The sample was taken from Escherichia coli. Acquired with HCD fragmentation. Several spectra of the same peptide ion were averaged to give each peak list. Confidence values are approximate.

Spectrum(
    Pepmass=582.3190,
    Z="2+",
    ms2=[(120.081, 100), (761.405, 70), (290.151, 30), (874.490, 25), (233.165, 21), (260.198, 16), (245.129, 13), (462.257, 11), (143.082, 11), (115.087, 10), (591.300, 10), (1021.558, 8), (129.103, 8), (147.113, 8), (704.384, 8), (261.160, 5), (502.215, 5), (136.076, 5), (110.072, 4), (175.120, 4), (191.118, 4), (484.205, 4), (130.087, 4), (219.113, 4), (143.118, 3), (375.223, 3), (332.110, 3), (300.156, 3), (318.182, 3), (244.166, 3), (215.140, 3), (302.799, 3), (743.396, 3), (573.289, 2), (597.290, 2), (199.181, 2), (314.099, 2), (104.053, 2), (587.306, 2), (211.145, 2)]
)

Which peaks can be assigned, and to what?
mz,ion
147.113,y1
260.198,y2
375.223,y3
462.257,y4
591.300,y5
704.384,y6
761.405,y7
874.490,y8
1021.558,y9
143.082,b2
290.151,b3
129.103,y1-H2O
130.087,y1-NH3
573.289,y5-H2O
743.396,y7-H2O
115.087,a2
191.118,int(AF-CO)
219.113,int(AF)
233.165,int(FL-CO)
261.160,int(FL)
300.156,int(GLE)
314.099,int(ESD-H2O)
318.182,int(FLG)
332.110,int(ESD)
120.081,immonium F

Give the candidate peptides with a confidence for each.
1. AAFLGLESDLK, probability 0.99

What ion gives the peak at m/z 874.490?
m/z 874.490 is labelled y8, which refers to the last 8 residues (LGLESDLK), charge 1+.

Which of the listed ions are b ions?
b2 and b3.

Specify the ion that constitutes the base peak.
The annotation at m/z 120.081 is immonium F, which stands for the immonium ion of phenylalanine.

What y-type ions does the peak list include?
y1, y2, y3, y4, y5, y6, y7, y8 and y9.